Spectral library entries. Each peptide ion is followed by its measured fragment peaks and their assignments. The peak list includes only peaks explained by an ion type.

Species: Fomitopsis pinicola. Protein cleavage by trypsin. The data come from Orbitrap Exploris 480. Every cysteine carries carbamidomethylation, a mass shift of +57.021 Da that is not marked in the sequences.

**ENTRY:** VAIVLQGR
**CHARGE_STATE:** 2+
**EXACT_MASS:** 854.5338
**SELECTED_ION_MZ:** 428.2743
m/z|intensidad|asignación
143.118|510|a2+
171.113|575|b2+
175.119|399|y1+
232.141|117|y2+
284.198|216|b3+
360.198|288|y3+
473.283|846|y4+
572.352|999|y5+
685.437|729|y6+
756.475|366|y7+
Confidence: high, 99%

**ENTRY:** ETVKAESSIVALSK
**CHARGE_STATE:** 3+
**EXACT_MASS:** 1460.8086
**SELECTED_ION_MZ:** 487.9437
m/z|intensidad|asignación
129.102|726|y1-H2O+
130.086|187|y1-NH3+
147.113|370|y1+
201.124|182|y4-NH3++
203.103|69|a2+
216.136|170|y2-H2O+
234.145|897|y2+
259.172|83|y5++
272.162|88|int ALS
284.197|100|int IVA
312.159|91|b3-H2O+
329.183|71|int KAE
347.230|448|y3+
371.230|95|int SIVA
418.265|999|y4+
511.289|169|b5-H2O+
517.334|987|y5+
566.836|69|y11++
630.416|197|y6+
640.330|156|b6-H2O+
727.364|102|b7-H2O+
804.470|91|y8+
814.395|147|b8-H2O+
933.511|89|y9+
1004.567|80|y10+
Confidence: high, 99%

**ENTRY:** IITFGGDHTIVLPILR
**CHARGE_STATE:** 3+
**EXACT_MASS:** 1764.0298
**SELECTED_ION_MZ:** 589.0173
m/z|intensidad|asignación
120.081|151|imm F
175.119|230|y1+
199.180|999|a2+
215.138|59|int IT
221.129|191|int TF-CO
227.176|354|b2+
249.124|90|int TF
498.340|380|y4+
522.340|181|y9-H2O++
531.349|106|y9++
611.428|200|y5+
636.877|136|y12-H2O++
637.371|71|y12-NH3++
645.879|210|y12++
710.500|371|y6+
719.419|85|y13++
760.926|138|y14-H2O++
769.938|522|y14++
823.576|343|y7+
826.484|77|y15++
924.628|339|y8+
Confidence: high, 99%

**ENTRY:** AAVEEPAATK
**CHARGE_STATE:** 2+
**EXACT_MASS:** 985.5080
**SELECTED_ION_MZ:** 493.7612
m/z|intensidad|asignación
129.102|394|y1-H2O+
143.081|738|b2+
143.118|230|int AV-CO
147.113|115|y1+
169.097|89|int PA
171.113|183|int AV
201.123|455|int VE-CO
229.118|337|int VE
240.135|124|int PAA
242.149|205|b3+
248.161|196|y2+
259.094|113|int EE
319.199|161|y3+
341.184|152|int PAAT
358.163|72|int VEE
469.275|95|y5-H2O+
487.288|999|y5+
598.321|252|y6-H2O+
616.329|381|y6+
727.362|229|y7-H2O+
745.373|851|y7+
844.446|368|y8+
Confidence: high, 99%